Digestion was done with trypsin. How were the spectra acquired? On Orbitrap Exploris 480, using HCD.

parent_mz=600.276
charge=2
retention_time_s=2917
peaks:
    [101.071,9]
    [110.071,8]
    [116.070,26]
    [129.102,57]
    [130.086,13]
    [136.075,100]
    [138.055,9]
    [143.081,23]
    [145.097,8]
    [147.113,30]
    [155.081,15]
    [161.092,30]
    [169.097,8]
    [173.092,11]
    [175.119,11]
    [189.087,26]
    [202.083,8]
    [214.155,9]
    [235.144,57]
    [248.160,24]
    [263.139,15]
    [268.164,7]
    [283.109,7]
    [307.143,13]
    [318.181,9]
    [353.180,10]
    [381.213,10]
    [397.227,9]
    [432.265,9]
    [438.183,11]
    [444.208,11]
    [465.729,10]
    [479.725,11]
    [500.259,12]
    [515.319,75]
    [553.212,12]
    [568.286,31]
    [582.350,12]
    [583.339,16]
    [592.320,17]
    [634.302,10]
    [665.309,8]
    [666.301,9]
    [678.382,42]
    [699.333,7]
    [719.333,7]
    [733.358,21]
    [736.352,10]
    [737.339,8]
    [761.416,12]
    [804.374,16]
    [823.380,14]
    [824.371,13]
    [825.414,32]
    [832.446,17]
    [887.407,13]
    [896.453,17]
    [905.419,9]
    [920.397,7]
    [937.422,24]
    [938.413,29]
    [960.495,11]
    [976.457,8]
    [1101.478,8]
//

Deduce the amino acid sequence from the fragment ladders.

With a charge of 2+, the precursor at m/z 600.276 amounts to 1198.537 Da as a neutral molecule.

y-ion ladder, read starting at the C-terminus, from H2O plus a proton (19.018):
y1 147.113: +128.095 = K
y2 307.143: +160.030 = C(+57.02)
y3 438.183: +131.040 = M
y5 665.309: +227.126 = a mass that would fit A + R, or L/I + N, or Q + V
y6 736.352: +71.043 = A
y7 823.380: +87.028 = S
y8 937.422: +114.042 = N
What is left from the last y ion to MH+: 262.12 = a mass that would fit V + Y

Together the steps give [gap 262.12]NSA[gap 227.126]MC[Carbamidomethyl]K, with each open stretch written as its mass.

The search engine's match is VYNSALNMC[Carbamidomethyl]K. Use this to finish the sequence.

262.12 Da is VY, whose residues add up to 262.132.
227.126 Da is LN, whose residues add up to 227.127.
Its calculated mass is 1198.547 Da, and the precursor gives 1198.537.

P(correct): 0.90
Interpreted peaks: y1-H2O+ at 129.102, y1-NH3+ at 130.086, imm. Y at 136.075, y1+ at 147.113, a2+ at 235.144, b2+ at 263.139, y2+ at 307.143, y3+ at 438.183, y5+ at 665.309, y6+ at 736.352, y7+ at 823.380, y8-NH3+ at 920.397, y8+ at 937.422
Apparently also in the isolation window: STTDKAEATAM[Oxidation]YPGITK (3+), giving b2+ at 189.087, y2+ at 248.160, y5+ at 515.319, y6+ at 678.382, b8+ at 804.374, y7+ at 825.414, y8+ at 896.453, b9+ at 905.419, b10+ at 976.457